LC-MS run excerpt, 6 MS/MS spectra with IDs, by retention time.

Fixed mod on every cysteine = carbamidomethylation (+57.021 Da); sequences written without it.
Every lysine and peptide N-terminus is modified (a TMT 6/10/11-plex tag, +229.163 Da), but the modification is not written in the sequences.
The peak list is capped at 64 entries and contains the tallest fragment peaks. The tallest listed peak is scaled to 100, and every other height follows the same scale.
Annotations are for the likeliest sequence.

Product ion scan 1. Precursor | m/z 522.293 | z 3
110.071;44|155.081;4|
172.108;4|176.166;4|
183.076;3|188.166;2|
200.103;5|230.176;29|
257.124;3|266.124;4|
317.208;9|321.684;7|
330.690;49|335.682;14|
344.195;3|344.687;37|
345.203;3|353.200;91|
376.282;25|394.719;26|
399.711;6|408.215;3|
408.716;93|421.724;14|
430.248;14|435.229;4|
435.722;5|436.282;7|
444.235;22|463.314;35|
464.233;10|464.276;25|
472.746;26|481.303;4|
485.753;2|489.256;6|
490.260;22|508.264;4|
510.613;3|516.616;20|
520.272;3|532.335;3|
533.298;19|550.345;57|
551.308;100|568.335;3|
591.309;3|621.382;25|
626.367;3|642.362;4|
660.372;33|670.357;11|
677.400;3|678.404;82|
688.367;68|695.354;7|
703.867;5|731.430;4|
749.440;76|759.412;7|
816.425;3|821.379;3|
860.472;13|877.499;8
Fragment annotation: 376.282: y1+, 463.314: y2+, 550.345: y3+, 621.382: y4+, 678.404: y5+, 749.440: y6+, 877.499: y7+, 317.208: b1+, 464.276: b2+, 551.308: b3+, 688.367: b4+, 344.687: b4++, 816.425: b5+, 408.716: b5++, 444.235: b6++, 472.746: b7++, 508.264: b8++, 532.335: y3-H2O+, 731.430: y6-H2O+, 860.472: y7-NH3+, 430.248: y7-H2O++, 533.298: b3-H2O+, 670.357: b4-H2O+, 335.682: b4-H2O++, 399.711: b5-H2O++, 435.229: b6-H2O++, 435.722: b6-NH3++, 464.233: b7-NH3++, 436.282: a2+, 660.372: a4+, 516.616: prec-NH3+++, 172.108: QA-CO internal, 200.103: QA internal, 257.124: QAG internal, 266.124: HQ internal, 110.071: Imm-H
Possible identities:
#1 SFSHQAGASSK: 99%
Molecular formula: C62[13C]8H111N17[15N]2O21 | Matched intensity: 74% | From protein: Small ribosomal subunit protein uS7 (rpsG, P02359) | Protein positions: 161-171

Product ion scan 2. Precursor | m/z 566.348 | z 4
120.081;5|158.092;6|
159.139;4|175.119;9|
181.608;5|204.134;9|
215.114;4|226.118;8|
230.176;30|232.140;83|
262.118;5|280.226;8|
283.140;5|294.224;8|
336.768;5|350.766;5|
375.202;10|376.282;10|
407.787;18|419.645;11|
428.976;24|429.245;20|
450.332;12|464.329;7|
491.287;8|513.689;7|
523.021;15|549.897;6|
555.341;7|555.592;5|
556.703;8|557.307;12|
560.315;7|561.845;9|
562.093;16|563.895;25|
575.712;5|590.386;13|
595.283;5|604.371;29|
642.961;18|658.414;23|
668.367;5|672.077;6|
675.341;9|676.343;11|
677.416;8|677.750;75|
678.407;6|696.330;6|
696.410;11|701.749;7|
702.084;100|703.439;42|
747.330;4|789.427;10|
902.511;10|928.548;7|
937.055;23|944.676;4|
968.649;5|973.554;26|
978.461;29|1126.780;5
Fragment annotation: 175.119: y1+, 232.140: y2+, 595.283: y5+, 696.330: y6+, 978.461: y9+, 668.367: y10++, 294.224: b1++, 350.766: b2++, 407.787: b3++, 464.329: b4++, 642.961: b5++, 428.976: b5+++, 523.021: b8+++, 556.703: b9+++, 590.386: b10+++, 677.750: b12+++, 158.092: y1-NH3+, 215.114: y2-NH3+, 561.845: prec-H2O++++, 562.093: prec-NH3++++, 120.081: Imm-F
Possible identities:
#1 KLNIKPGQTTFDGR: 99%
Molecular formula: C93[13C]12H175N24[15N]3O27 | Matched intensity: 39% | From protein: NADH-quinone oxidoreductase subunit E (nuoE, P0AFD1) | Protein positions: 112-125

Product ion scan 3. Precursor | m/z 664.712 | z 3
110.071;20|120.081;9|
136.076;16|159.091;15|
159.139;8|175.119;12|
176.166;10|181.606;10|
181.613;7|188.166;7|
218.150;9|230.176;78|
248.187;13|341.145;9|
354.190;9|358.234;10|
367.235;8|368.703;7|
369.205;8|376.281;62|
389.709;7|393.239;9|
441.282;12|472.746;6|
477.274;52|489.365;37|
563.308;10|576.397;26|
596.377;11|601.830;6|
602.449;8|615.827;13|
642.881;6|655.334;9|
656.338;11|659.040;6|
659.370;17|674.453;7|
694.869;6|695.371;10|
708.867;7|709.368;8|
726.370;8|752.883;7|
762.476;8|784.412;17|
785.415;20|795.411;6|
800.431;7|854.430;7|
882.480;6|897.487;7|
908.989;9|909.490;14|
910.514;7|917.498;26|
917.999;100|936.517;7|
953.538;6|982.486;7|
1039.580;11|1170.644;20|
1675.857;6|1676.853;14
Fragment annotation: 376.281: y1+, 489.365: y2+, 576.397: y3+, 762.476: y4+, 1039.580: y6+, 358.234: b1+, 953.538: b7+, 477.274: b7++, 615.827: b9++, 708.867: b10++, 596.377: b3-NH3+, 936.517: b7-NH3+, 659.040: prec-NH3+++, 341.145: PGAD internal, 136.076: Imm-Y, 159.091: Imm-W, 709.368: b10++ isotope
Possible identities:
#1 QVRPGADYNWSLK: 99%
Molecular formula: C85[13C]8H144N22[15N]2O24 | Matched intensity: 33% | From protein: Lipoyl synthase (lipA, P60718) | Protein positions: 204-216

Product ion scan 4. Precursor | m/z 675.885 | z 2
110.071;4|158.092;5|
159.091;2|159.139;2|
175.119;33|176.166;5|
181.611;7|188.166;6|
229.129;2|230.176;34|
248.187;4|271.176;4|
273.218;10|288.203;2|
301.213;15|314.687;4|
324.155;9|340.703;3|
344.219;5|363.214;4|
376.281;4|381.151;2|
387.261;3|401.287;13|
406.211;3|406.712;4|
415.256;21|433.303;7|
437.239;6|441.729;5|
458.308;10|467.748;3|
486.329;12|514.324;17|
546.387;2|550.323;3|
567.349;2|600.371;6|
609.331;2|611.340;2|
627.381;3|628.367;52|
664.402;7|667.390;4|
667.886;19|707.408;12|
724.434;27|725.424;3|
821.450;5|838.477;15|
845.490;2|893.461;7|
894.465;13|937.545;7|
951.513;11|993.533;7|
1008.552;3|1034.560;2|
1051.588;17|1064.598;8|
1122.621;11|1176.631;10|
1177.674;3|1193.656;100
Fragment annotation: 175.119: y1+, 458.308: y4+, 344.219: b1+, 893.461: b6+, 1176.631: b9+, 158.092: y1-NH3+, 229.129: y2-NH3+, 725.424: y7-H2O+, 363.214: y7-H2O++
Possible identities:
#1 NYTIGDVIAR: 90%
Molecular formula: C57[13C]4H100N15[15N]O18 | Matched intensity: 13% | From protein: Leucine--tRNA ligase (leuS, Q8XBN8) | Protein positions: 55-64

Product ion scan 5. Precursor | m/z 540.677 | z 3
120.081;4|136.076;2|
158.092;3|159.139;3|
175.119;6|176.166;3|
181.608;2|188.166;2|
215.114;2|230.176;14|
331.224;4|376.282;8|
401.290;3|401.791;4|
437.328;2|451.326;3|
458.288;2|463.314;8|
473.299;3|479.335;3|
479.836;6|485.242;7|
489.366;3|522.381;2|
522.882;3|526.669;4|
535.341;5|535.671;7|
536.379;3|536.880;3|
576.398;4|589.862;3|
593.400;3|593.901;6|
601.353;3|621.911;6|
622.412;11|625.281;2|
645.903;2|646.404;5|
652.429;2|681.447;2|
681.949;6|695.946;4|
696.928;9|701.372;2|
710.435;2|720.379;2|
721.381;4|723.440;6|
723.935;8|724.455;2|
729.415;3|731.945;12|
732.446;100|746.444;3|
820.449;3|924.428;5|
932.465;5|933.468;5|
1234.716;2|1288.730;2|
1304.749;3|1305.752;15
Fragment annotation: 175.119: y1+, 720.379: y7+, 331.224: b1+, 401.290: b3++, 479.335: b5++, 723.440: b10++, 158.092: y1-NH3+, 215.114: y2-NH3+, 120.081: Imm-F, 723.935: b10++ isotope
Possible identities:
#1 TIKVGINGFGR: 90%
Molecular formula: C68[13C]8H128N18[15N]2O18 | Matched intensity: 11% | From protein: Glyceraldehyde-3-phosphate dehydrogenase A (gapA, P0A9B4) | Protein positions: 2-12

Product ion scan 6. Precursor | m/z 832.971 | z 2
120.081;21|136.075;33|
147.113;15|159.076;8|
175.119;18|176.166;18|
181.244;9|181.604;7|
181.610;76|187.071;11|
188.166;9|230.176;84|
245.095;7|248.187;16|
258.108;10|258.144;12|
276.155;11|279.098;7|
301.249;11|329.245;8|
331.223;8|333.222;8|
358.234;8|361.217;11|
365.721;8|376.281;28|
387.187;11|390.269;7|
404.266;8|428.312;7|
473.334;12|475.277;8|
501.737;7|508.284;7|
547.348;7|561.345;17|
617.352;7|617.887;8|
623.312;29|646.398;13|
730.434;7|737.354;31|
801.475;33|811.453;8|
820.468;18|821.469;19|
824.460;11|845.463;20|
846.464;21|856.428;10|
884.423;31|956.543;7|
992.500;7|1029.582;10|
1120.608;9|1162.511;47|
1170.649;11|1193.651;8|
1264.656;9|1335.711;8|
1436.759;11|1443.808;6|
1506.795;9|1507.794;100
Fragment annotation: 175.119: y1+, 820.468: y8+, 331.223: b1+, 475.277: b3+, 617.352: b5+, 730.434: b6+, 845.463: b7+, 1029.582: b9+, 824.460: prec-NH3++, 136.075: Imm-Y, 846.464: b7+ isotope
Possible identities:
#1 TGSAALDLAYVAAGR: 90%
Molecular formula: C70[13C]4H122N19[15N]O23 | Matched intensity: 15% | From protein: Nus factor SuhB (suhB, P0ADG6) | Protein positions: 185-199

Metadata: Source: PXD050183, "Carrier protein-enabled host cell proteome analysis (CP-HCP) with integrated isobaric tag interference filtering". The biological source of the sample is Escherichia coli. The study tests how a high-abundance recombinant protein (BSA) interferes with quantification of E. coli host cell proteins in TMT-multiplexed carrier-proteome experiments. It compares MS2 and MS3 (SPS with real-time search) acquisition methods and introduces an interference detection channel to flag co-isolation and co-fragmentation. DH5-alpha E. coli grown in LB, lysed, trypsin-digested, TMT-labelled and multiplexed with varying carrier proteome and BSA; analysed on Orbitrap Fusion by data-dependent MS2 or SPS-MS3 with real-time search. The sample was digested using trypsin. Note that the data were acquired on Orbitrap Fusion with HCD fragmentation.